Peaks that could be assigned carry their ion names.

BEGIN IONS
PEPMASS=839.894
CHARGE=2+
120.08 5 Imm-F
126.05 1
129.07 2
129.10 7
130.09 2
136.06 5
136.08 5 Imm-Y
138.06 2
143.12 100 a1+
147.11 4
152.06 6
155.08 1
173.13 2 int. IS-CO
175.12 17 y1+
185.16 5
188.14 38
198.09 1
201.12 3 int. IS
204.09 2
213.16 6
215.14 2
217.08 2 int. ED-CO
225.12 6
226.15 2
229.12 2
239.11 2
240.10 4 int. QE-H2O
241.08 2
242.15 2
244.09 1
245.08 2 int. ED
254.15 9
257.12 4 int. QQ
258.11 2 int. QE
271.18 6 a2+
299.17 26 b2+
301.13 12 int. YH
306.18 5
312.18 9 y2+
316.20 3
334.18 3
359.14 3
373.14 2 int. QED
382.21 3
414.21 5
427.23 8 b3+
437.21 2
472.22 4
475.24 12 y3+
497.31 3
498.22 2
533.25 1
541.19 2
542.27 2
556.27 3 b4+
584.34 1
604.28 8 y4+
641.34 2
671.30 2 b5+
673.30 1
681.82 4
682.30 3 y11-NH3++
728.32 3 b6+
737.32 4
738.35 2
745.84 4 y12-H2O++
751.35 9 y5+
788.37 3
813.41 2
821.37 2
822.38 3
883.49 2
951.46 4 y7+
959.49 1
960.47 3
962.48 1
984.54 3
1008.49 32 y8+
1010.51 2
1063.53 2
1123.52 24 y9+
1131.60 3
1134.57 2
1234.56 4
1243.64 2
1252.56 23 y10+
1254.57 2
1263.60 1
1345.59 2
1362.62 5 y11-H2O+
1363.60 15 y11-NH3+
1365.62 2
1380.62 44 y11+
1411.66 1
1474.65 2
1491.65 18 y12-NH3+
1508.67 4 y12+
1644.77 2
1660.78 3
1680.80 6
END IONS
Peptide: [+57.0215]-LQQEDGISFEYHR
Probability correct: 0.85
Modifications: carbamidomethylation on the N-terminus | Molecular formula: C73H107N21O25 | Calculated mass: 1677.7747 Da | Matched intensity: 66% | Protein: Carboxypeptidase E (Cpe, Q00493) | Protein's organism: Mus musculus | Order not shown by the fragments: I7-S8

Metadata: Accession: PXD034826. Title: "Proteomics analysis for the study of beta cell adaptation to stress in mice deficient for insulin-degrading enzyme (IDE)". The sample was taken from Mus musculus. Conditions of this sample: strain: NOD; material: pancreatic islets. Cleavage enzyme: trypsin. Spectra were acquired on timsTOF. The software merged each recognised isotope cluster into one peak at charge 1.